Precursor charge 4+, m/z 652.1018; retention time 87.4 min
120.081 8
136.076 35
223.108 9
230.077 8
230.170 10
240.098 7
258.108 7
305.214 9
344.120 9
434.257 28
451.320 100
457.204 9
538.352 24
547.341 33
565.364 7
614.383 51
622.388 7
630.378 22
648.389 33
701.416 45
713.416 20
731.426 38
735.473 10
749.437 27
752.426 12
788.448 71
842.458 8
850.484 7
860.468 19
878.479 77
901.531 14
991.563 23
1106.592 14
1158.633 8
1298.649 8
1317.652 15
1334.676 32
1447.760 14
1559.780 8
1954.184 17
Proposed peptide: (tmtpro)-ELTTEIDNNIEQISSYK(tmtpro), probability 0.99
Molecular formula: C101[13C]14H187N23[15N]4O40 | Theoretical neutral mass: 2604.3780 Da | Share of listed intensity explained: 84% | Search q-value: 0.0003 | Taxon: Homo sapiens
Annotated peaks: [(136.076, "immonium Y"), (230.077, "internal DN"), (240.098, "internal EQ-H2O"), (258.108, "internal EQ"), (305.214, "whole tag"), (344.120, "internal DNN"), (434.257, "b1"), (451.320, "y1"), (457.204, "internal IDNN"), (547.341, "b2"), (614.383, "y2"), (630.378, "b3-H2O"), (648.389, "b3"), (701.416, "y3"), (731.426, "b4-H2O"), (749.437, "b4"), (788.448, "y4"), (850.484, "a5"), (860.468, "b5-H2O"), (878.479, "b5"), (901.531, "y5"), (991.563, "b6"), (1106.592, "b7"), (1158.633, "y7"), (1317.652, "b9-NH3"), (1334.676, "b9"), (1447.760, "b10"), (1559.780, "b11-NH3")]

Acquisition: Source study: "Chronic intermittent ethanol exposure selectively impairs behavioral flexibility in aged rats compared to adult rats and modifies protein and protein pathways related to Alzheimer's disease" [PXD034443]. The material is from Rattus norvegicus. The sample: material: hippocampus; time: young adult (8 weeks old at start); tmt mix: ethanol gavage and water gavage rats; fraction: 18. Proteolysis was carried out with trypsin. Instrument: Q Exactive HF.